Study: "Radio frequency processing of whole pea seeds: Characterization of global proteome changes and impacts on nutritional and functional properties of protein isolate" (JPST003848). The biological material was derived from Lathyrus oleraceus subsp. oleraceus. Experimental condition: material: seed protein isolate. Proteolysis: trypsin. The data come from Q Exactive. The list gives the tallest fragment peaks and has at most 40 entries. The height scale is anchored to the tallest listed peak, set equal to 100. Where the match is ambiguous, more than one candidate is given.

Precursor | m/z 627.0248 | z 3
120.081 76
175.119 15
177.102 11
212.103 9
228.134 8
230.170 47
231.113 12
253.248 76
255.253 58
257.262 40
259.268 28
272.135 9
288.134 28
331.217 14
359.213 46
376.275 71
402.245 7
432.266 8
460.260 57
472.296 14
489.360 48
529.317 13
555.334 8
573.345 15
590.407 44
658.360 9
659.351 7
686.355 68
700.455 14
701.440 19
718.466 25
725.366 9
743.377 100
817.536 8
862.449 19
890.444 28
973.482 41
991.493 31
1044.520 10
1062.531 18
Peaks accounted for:
376.275 y1
489.360 y2
590.407 y3
718.466 y4
817.536 y5
359.213 b1
460.260 b2
686.355 b4
743.377 b5
890.444 b6
991.493 b7
1062.531 b8
700.455 y4-18
701.440 y4-17
725.366 b5-18
973.482 b7-18
1044.520 b8-18
331.217 a1
432.266 a2
529.317 a3
658.360 a4
862.449 a6
228.134 internal VQ
120.081 imm. F
230.170 intact tag
Candidates:
#1 (tmt)-ETPEGFTAVQTLK(tmt) (confident)
Molecular formula: C79[13C]8H141N17[15N]2O26
From protein: UDP-glucose 6-dehydrogenase (KIW84_036069, A0A9D4Y3M5)
Residues: 180-192
Species: Pisum sativum